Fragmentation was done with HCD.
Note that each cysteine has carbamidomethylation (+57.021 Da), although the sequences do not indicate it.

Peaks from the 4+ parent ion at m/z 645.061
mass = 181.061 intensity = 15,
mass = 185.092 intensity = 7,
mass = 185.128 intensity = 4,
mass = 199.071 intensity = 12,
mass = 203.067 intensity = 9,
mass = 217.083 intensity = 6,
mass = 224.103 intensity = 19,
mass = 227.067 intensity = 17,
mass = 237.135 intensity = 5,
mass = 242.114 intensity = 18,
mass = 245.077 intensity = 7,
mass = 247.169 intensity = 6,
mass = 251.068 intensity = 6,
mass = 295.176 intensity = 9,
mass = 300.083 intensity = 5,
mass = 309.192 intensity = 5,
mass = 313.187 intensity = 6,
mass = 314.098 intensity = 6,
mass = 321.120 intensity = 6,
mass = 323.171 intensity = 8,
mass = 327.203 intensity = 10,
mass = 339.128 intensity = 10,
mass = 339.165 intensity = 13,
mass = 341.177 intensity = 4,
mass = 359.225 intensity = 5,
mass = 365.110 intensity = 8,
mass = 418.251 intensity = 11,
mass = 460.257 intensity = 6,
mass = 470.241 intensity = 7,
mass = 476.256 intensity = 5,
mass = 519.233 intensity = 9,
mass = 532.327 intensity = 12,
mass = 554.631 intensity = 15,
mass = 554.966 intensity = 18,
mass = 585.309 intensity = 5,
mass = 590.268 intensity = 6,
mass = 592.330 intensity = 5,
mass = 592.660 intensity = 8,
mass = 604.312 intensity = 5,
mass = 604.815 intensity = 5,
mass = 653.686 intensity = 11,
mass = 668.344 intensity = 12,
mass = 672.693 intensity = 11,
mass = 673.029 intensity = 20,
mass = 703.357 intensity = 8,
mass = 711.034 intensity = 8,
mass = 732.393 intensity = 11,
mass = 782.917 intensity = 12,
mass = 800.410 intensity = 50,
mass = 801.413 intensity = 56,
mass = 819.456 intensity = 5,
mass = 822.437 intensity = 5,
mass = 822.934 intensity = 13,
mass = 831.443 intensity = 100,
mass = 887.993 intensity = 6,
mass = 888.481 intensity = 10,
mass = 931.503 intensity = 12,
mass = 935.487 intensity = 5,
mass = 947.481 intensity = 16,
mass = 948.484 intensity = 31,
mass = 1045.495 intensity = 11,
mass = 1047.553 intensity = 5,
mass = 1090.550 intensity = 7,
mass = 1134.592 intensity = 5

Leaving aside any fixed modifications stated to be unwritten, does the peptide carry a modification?
No, none to report.

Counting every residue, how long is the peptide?
22 residues in total.

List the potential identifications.
EDSDDGPSLPTKQNEEFRPFIR
Certainty: high

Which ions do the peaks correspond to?
ion	m/z
y4+	532.327
y6++	418.251
y9++	604.312
y10++	668.344
y11++	732.393
y12++	782.917
y13++	831.443
y13+++	554.631
y14++	887.993
y14+++	592.330
y15++	931.503
y16+++	653.686
y17+++	672.693
y18+++	711.034
b2+	245.077
y13-H2O++	822.437
y13-NH3++	822.934
b2-H2O+	227.067
b3-H2O+	314.098
a2+	217.083
int. GPS-H2O	224.103
int. GPS	242.114
int. PTK-H2O	309.192
int. PTK	327.203
y13+++ isotope	554.966
y14+++ isotope	592.660
y9++ isotope	604.815
y17+++ isotope	673.029

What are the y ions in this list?
y4, y6, y9, y10, y11, y12, y13, y14, y15, y16, y17 and y18.